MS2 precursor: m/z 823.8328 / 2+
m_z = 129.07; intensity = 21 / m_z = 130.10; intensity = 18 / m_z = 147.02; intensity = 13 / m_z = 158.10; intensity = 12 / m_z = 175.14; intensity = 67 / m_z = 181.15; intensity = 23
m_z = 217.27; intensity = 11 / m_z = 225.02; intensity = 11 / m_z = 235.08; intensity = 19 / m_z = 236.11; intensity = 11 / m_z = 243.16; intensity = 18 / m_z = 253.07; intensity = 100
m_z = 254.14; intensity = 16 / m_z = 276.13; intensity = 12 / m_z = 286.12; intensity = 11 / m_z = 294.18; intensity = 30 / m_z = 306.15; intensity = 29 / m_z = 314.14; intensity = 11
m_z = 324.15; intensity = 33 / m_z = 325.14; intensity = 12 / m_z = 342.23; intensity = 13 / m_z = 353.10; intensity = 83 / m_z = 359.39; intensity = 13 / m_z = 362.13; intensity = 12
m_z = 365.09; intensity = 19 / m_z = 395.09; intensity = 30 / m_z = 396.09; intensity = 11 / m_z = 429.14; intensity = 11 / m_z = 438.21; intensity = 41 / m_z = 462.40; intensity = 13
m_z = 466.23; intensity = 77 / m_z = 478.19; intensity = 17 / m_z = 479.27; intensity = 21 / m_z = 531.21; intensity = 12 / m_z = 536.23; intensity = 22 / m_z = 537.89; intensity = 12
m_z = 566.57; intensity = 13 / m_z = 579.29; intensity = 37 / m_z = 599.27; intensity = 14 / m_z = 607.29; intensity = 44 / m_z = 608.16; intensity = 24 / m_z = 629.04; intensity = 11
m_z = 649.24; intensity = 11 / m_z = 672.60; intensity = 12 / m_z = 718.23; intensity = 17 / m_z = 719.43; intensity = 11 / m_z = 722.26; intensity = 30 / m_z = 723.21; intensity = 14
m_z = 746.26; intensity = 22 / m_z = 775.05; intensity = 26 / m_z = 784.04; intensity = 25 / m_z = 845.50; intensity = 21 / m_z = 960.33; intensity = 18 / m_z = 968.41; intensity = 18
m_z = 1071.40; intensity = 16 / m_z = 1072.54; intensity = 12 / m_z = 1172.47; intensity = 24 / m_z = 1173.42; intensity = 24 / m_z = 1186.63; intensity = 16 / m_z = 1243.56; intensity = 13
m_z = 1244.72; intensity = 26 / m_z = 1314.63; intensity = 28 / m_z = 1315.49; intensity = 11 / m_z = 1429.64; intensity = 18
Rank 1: HDAAT[Phospho]CFVDAGNAFK
Estimated confidence: near certain, 99%
Other contenders: none
Modifications: phosphorylation on T5
Precursor mass error: -5.2 ppm
Cleavages seen: 11 of 14
Protein match: Alpha-soluble NSF attachment protein (Napa, P54921)
Residues whose order the peaks leave open: H1-D2, F7-V8, N12-A13
Peak annotations: 147.02 [y(1)], 294.18 [y(2)], 479.27 [y(4)], 536.23 [y(5)], 607.29 [y(6)], 722.26 [y(7)], 968.41 [y(9)], 1071.40 [y(10)], 253.07 [b(2)], 324.15 [b(3)], 395.09 [b(4)], 129.07 [y(1)-H2O], 276.13 [y(2)-H2O], 235.08 [b(2)-H2O], 306.15 [b(3)-H2O], 478.19 [b(5)-H3PO4], 225.02 [a(2)], 365.09 [y(3) or b(7)-H3PO4²⁺], 775.05 [parent-H3PO4²⁺], 396.09 [b(4) isotope], 723.21 [y(7) isotope], 1072.54 [y(10) isotope]

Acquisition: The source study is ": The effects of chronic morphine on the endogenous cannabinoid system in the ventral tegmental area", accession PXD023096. The sample derives from Rattus norvegicus. Mass spectrometer: Orbitrap Fusion Lumos. MS2 resolution: low (0.5 m/z tolerance).